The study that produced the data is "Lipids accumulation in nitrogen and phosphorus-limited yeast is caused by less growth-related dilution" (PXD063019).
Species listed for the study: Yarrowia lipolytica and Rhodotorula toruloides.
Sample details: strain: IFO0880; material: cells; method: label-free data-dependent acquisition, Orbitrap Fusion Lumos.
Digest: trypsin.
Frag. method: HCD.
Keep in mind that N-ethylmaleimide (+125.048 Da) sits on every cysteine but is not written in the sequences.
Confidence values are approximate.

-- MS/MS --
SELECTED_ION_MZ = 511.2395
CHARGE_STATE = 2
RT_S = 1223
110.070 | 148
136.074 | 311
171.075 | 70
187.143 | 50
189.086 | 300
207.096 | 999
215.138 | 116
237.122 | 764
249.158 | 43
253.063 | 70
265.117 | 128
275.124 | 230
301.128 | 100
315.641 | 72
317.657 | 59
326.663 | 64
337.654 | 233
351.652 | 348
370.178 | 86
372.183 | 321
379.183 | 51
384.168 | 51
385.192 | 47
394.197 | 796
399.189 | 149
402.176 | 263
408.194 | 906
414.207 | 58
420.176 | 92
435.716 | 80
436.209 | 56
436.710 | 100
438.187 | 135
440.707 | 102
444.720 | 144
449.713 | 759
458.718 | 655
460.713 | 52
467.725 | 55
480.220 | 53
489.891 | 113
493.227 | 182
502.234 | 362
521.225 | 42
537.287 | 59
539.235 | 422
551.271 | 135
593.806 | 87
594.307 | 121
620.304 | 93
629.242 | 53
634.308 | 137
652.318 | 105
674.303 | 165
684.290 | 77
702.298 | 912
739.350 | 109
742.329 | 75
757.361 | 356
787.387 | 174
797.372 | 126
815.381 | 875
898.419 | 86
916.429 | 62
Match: TYHHYLTS (firm)
Mods: none | Calculated monoisotopic mass: 1020.4665 Da | Precursor mass error: -2.0 ppm | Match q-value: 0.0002 | Measured neutral mass: 1020.464 Da | Termini: one end was not made by the enzyme | Residues whose order the peaks leave open: none
Labelled peaks:
imm. H	110.07
imm. Y	136.07
int. LT-CO	187.14
y2-H2O	189.09
y2	207.10
int. LT	215.14
a2	237.12
b2	265.12
int. HH	275.12
int. YH	301.13
b5^2	351.65
y6-H2O^2	370.18
y6^2	379.18
b3-H2O	384.17
b6-H2O^2	399.19
b3	402.18
b6^2	408.19
int. YHH	438.19
b7-H2O^2	449.71
b7^2	458.72
y7^2	460.71
precursor-H2O^2	502.23
b4-H2O	521.23
b4	539.24
int. HHYL	551.27
y5	620.30
a5	674.30
b5-H2O	684.29
b5	702.30
y6-H2O	739.35
y6	757.36
a6	787.39
b6-H2O	797.37
b6	815.38
b7-H2O	898.42
b7	916.43